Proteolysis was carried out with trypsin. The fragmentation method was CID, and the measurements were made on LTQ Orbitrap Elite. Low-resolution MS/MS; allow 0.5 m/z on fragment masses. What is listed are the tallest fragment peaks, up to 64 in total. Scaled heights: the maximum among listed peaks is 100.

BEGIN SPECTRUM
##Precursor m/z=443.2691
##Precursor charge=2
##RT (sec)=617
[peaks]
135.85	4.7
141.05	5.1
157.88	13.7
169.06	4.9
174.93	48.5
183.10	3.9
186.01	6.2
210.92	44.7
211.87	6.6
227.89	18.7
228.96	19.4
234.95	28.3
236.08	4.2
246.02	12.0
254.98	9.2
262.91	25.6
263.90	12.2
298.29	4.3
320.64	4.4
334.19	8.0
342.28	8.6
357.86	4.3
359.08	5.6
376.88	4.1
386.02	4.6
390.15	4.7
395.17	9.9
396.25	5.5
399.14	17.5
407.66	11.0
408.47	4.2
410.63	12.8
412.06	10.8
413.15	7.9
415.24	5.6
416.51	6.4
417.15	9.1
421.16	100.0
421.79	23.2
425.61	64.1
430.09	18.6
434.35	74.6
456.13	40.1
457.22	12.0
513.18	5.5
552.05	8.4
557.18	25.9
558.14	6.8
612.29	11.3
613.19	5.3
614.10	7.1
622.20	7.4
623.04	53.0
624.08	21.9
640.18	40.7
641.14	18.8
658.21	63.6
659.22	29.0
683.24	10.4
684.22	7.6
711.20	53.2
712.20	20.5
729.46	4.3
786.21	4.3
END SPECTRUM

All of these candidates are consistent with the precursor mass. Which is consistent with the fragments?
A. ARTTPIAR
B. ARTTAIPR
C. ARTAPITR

Answer: A
Matched b and y ions: 14 for A, 10 for B and 6 for C.

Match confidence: 0.99
Annotation: {"y1": 174.93, "y2": 246.02, "y3": 359.08, "y4": 456.13, "y5": 557.18, "y6": 658.21, "y7 2+": 407.66, "b2": 227.89, "b4": 430.09, "b6": 640.18, "b7": 711.20, "y1-NH3": 157.88, "b2-NH3": 210.92, "b4-H2O": 412.06, "b6-H2O": 622.20, "a7": 683.24, "y2-NH3 or y4 2+": 228.96, "p-H2O 2+": 434.35, "y4 isotope": 457.22, "y5 isotope": 558.14, "b6 isotope": 641.14, "y6 isotope": 659.22, "b7 isotope": 712.20}